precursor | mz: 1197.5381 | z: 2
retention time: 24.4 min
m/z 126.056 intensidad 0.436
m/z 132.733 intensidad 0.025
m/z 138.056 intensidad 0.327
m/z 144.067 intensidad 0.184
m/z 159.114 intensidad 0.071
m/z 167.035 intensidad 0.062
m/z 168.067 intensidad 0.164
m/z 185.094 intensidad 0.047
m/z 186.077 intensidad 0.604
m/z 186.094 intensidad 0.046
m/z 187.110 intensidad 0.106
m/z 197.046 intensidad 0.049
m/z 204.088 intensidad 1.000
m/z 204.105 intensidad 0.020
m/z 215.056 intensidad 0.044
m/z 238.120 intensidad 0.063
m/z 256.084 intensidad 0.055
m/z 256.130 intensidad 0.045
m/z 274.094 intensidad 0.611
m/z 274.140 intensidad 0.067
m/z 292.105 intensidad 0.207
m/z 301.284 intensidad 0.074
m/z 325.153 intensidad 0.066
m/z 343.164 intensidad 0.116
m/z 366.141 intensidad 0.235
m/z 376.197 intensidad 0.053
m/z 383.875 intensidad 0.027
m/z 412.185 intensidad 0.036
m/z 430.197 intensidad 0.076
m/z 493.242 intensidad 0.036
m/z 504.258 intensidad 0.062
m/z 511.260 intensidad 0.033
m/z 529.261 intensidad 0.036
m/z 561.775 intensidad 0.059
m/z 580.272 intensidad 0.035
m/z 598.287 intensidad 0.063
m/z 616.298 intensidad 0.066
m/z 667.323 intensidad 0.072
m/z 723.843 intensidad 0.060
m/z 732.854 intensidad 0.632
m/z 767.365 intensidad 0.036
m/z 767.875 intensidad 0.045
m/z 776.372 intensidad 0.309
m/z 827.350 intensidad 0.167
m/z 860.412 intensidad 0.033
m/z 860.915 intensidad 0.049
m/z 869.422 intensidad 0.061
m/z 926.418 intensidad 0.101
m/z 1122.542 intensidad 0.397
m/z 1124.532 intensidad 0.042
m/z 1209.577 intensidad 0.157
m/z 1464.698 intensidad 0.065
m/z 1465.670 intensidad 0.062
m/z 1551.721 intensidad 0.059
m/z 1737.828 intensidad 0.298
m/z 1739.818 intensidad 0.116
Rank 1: SVSPSASPVVC(+57.02)YQSNR with O-linked sugar of composition HexNAc1Hex1NeuAc1 (+656.228 Da) (unlocalised)
Est. probability: 90%
Observed mass: 2393.062 Da
Peak labels: 138.056: HexNAc fragment oxonium; 144.067: HexNAc fragment oxonium; 159.114: a2; 168.067: HexNAc-2H2O oxonium; 185.094: int. SP; 186.077: HexNAc-H2O oxonium; 187.110: b2; 204.088: HexNAc oxonium; 256.130: b3-H2O; 274.094: NeuAc-H2O oxonium; 274.140: b3; 292.105: NeuAc oxonium; 343.164: int. SPSA; 366.141: HexHexNAc oxonium; 376.197: y3; 504.258: y4; 511.260: b6-H2O; 529.261: b6; 561.775: y9++; 598.287: b7-H2O; 616.298: b7; 667.323: y5; 723.843: y13-H2O++; 732.854: y13++; 767.365: y14-H2O++; 776.372: y14++; 827.350: y6; 869.422: Y0++; 926.418: y7; 1122.542: y9; 1209.577: y10; 1464.698: y13; 1551.721: y14; 1737.828: Y0

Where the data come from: Sample from Homo sapiens. Recorded for this sample: material: explant culture medium; clinical group: normal (Collins grade 0-1); treatment: mechanical injury + TNF-alpha/IL-6/sIL-6R; dose: 60% strain impact; 25 ng/mL TNF-alpha + 50 ng/mL IL-6 + 250 ng/mL sIL-6R; time: pooled medium days 3-21; medium: low-glucose phenol red-free DMEM. The proteins underwent trypsin digestion. Data were collected with HCD fragmentation on Q Exactive HF-X.